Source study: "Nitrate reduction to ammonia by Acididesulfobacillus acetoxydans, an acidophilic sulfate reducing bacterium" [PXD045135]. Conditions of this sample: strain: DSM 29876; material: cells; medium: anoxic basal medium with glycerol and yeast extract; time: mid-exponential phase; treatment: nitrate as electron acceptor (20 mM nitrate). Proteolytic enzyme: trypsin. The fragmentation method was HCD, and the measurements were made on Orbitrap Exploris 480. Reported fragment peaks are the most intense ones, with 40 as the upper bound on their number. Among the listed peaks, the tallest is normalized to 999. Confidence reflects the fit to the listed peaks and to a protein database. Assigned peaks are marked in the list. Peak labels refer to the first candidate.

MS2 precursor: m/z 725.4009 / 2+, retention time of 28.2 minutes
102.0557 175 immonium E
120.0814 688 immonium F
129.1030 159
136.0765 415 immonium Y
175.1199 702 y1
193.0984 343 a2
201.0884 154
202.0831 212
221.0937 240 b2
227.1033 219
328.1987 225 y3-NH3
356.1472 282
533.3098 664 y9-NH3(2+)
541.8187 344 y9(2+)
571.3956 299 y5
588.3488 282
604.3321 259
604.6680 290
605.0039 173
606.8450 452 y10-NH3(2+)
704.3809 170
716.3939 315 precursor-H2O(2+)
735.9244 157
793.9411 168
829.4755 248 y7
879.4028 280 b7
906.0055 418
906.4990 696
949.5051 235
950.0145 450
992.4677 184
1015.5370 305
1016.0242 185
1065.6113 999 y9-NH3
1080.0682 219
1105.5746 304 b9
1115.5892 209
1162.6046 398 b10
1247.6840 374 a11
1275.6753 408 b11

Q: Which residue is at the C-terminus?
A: Arginine, symbol R.

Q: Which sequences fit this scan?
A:
  GYFPREELLGLR - 0.99

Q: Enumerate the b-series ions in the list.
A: b2, b7, b9, b10 and b11.

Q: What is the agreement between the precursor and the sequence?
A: Calculated m/z 725.3961 implies an error of +6.7 ppm.

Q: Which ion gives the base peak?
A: The ion observed at m/z 1065.6113 is y9-NH3. It represents the last 9 residues (PREELLGLR), charge 1+ after loss of ammonia.